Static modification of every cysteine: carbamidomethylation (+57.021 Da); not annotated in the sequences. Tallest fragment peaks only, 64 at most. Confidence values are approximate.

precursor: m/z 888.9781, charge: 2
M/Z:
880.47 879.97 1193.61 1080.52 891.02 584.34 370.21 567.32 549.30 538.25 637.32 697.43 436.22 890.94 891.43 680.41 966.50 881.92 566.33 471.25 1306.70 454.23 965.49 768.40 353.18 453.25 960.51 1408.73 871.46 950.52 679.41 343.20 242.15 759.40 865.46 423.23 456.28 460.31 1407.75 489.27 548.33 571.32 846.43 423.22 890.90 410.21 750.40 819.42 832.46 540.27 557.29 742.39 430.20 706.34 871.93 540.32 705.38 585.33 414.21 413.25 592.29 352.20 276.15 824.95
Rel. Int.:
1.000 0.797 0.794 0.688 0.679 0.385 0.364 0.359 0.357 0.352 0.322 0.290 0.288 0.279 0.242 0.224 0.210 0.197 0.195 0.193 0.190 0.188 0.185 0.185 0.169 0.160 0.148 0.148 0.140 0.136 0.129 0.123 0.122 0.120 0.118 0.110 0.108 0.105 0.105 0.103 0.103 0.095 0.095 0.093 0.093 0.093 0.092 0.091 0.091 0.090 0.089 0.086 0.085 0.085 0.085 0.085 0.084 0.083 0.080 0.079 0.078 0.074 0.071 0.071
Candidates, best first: {"QLQTLLDTNIVDFEK": 0.99}
Modifications: none
Elemental formula: C79H129N19O27
Mass error: +6.3 ppm
Precursor neutral mass: 1775.942 Da
Order not fixed by the main ion series: T8-N9, E14-K15
Peak assignments:
* 880.47 = p-NH3(2+)
* 879.97 = p-H2O(2+)
* 1193.61 = y10
* 1080.52 = y9
* 584.34 = b5
* 370.21 = b3
* 567.32 = b5-NH3
* 538.25 = y4
* 637.32 = y5
* 697.43 = b6
* 680.41 = b6-NH3
* 566.33 = b5-H2O
* 471.25 = b4
* 1306.70 = y11
* 454.23 = b4-NH3
* 965.49 = y8
* 768.40 = y13(2+)
* 353.18 = b3-NH3
* 453.25 = b4-H2O
* 679.41 = b6-H2O
* 343.20 = int(LQT)
* 242.15 = b2
* 759.40 = y13-H2O(2+)
* 423.23 = y3
* 456.28 = int(LQTL)
* 1407.75 = y12
* 846.43 = y7-H2O
* 750.40 = y6
* 352.20 = b3-H2O
* 276.15 = y2
* 824.95 = y14(2+)

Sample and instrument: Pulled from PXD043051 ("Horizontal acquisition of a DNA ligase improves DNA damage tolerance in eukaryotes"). The analysed material came from Adineta vaga. Experimental condition: material: whole animal soluble protein extract. Cleavage enzyme: trypsin. Spectrometer: timsTOF Pro.